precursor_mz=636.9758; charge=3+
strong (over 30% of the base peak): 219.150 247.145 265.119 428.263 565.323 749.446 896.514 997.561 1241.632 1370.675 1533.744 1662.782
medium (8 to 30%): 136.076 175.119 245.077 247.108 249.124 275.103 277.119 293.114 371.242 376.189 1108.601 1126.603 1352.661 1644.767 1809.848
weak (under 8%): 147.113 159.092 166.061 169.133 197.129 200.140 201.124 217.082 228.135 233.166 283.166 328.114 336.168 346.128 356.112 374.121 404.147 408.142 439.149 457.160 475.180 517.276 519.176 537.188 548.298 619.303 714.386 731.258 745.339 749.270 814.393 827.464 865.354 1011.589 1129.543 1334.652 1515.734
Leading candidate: VFEYEDETFLAHGPVR
Confidence: 0.99
Other contenders: none in contention
Calculated monoisotopic mass: 1907.9054 Da | Precursor mass error: +0.1 ppm | Matched intensity: 90% | Source protein: Formate hydrogenlyase transcriptional activator FlhA (flhA, A0A7H8UGS8) | Protein positions: 70-85 | Taxon: Enterobacter cloacae
Ions assigned:
136.076 → imm Y
169.133 → int. PV-CO
175.119 → y1
197.129 → int. PV
217.082 → int. ED-CO
219.150 → a2
245.077 → int. ED
247.145 → b2
249.124 → int. TF
265.119 → int. EY-CO
275.103 → int. EY-H2O
277.119 → int. FE
283.166 → y5^2+
293.114 → int. EY
328.114 → int. DET-H2O
346.128 → int. DET
356.112 → int. EDE-H2O
371.242 → y3
374.121 → int. EDE
376.189 → b3
408.142 → int. YED
428.263 → y4
537.188 → int. EYED
548.298 → y5-NH3
565.323 → y5
749.446 → y7
896.514 → y8
997.561 → y9
1108.601 → y10-H2O
1126.603 → y10
1241.632 → y11
1352.661 → y12-H2O
1370.675 → y12
1515.734 → y13-H2O
1533.744 → y13
1644.767 → y14-H2O
1662.782 → y14
1809.848 → y15

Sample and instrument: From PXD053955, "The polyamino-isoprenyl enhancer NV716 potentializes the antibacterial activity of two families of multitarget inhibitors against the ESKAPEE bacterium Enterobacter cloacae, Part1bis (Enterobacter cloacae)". The sample originates from Enterobacter cloacae. Sample conditions: strain: ATCC 23355; material: cell lysate; extract: streptavidin enrichment of click-labelled proteins. The digestion used trypsin. Which instrument? Q Exactive Plus. Charge deconvolution was applied to those fragments whose charge was readable.